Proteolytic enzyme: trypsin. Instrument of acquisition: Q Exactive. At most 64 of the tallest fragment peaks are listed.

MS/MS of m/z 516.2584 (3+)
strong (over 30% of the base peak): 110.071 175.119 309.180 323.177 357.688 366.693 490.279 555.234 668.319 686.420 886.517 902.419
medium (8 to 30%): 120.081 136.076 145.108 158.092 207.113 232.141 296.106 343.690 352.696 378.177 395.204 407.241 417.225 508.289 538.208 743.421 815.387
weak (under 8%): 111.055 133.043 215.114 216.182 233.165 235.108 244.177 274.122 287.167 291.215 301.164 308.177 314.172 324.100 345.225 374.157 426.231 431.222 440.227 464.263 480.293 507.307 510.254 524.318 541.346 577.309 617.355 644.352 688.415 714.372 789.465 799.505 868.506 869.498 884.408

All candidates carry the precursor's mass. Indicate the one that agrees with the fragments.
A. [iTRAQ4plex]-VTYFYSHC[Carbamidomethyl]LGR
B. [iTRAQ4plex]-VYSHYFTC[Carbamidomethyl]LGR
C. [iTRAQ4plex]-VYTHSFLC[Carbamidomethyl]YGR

C: [iTRAQ4plex]-VYTHSFLC[Carbamidomethyl]YGR.

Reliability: 99%
Ion assignments:
175.119 → y_1
232.141 → y_2
395.204 → y_3
555.234 → y_4
668.319 → y_5
815.387 → y_6
902.419 → y_7
244.177 → b_1
407.241 → b_2
508.289 → b_3
323.177 → b_4 2+
366.693 → b_5 2+
440.227 → b_6 2+
158.092 → y_1-NH3
215.114 → y_2-NH3
378.177 → y_3-NH3
538.208 → y_4-NH3
884.408 → y_7-H2O
490.279 → b_3-H2O
314.172 → b_4-H2O 2+
714.372 → b_5-H2O
357.688 → b_5-H2O 2+
431.222 → b_6-H2O 2+
216.182 → a_1
480.293 → a_3
510.254 → parent-H2O 3+
207.113 → internal SF-CO
235.108 → internal SF
274.122 → internal LC[Carbamidomethyl]
296.106 → internal C[Carbamidomethyl]Y-CO
324.100 → internal C[Carbamidomethyl]Y
110.071 → imm(H)
120.081 → imm(F)
133.043 → imm(C(cam))
136.076 → imm(Y)
145.108 → intact tag